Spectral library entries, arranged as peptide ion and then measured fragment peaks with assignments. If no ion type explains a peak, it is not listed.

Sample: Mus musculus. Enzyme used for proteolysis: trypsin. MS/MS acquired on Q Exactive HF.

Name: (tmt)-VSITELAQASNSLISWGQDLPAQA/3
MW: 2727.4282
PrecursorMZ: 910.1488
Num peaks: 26
159.092 261 Imm-W
200.103 630 y2-H2O
201.087 336 y2-NH3
218.114 230 y2
230.170 955 tag ion
272.123 64 y3-NH3
289.151 38 y3
297.156 334 internal PAQ
301.114 110 internal GQD
301.243 88 a1
313.187 40 internal LAQ
329.238 143 b1
369.177 91 y4-NH3
386.203 334 y4
416.271 191 b2
529.355 273 b3
612.391 88 b4-H2O
630.403 189 b4
731.450 139 a5
741.435 88 b5-H2O
759.445 999 b5
844.534 108 a6
872.529 655 b6
943.566 433 b7
1071.624 213 b8
1142.664 76 b9
Confidence: firm

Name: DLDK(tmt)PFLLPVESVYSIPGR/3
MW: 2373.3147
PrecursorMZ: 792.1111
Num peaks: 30
120.081 249 Imm-F
136.076 93 Imm-Y
158.093 40 y1-NH3
175.119 220 y1
201.124 147 a2
229.118 34 b2
230.170 999 tag ion
312.166 175 y3-NH3
326.171 145 internal PVE
329.193 288 y3
358.212 116 internal PFL
413.203 48 internal PVES
442.277 44 y4
529.310 111 y5
586.376 30 internal LDK(tmt)
602.387 43 internal K(tmt)PF
673.409 34 a4
692.373 259 y6
701.402 228 b4
715.470 27 internal K(tmt)PFL
798.456 45 b5
878.474 170 y8
917.530 95 a6
945.528 39 b6
1007.516 128 y9
1030.612 44 a7
1058.608 110 b7
1106.586 32 y10
1171.693 43 b8
1203.638 318 y11
Confidence: firm

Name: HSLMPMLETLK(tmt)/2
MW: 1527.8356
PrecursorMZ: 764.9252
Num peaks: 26
197.103 118 a2
207.088 152 b2-H2O
225.098 999 b2
230.170 632 tag ion
320.172 209 b3-H2O
326.171 44 internal LET-H2O
338.182 426 b3
342.184 102 internal LMP
344.181 23 internal LET
360.141 37 internal MPM
376.275 653 y1
441.227 39 a4
451.212 30 b4-H2O
469.222 60 b4
471.227 66 internal PMLE
489.360 188 y2
572.273 31 internal PMLET
572.397 25 y3-H2O
590.407 260 y3
701.439 40 y4-H2O
719.450 152 y4
832.534 140 y5
963.573 65 y6
1042.619 25 y7-H2O
1060.627 251 y7
1191.669 36 y8
Confidence: firm

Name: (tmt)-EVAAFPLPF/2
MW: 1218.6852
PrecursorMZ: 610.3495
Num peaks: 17
120.081 451 Imm-F
166.086 29 y1
183.149 46 internal PL-CO
211.144 16 internal PL
230.170 283 tag ion
263.139 750 y2
331.218 108 a1
359.213 328 b1
430.286 64 a2
458.281 304 b2
501.323 79 a3
529.318 661 b3
572.361 119 a4
600.356 999 b4
719.429 197 a5
747.424 445 b5
957.560 12 b7
Confidence: firm

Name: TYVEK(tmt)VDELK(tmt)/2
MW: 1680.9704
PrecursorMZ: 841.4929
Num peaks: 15
136.076 53 Imm-Y
230.170 999 tag ion
237.123 231 a2
265.118 224 b2
376.276 292 y1
489.359 149 y2
595.380 43 y6^2
618.401 254 y3
701.401 45 internal EK(tmt)VD
733.426 54 y4
832.496 61 y5
850.486 130 b5
1064.580 65 b7
1193.622 44 b8
1194.624 64 b8+i
Confidence: firm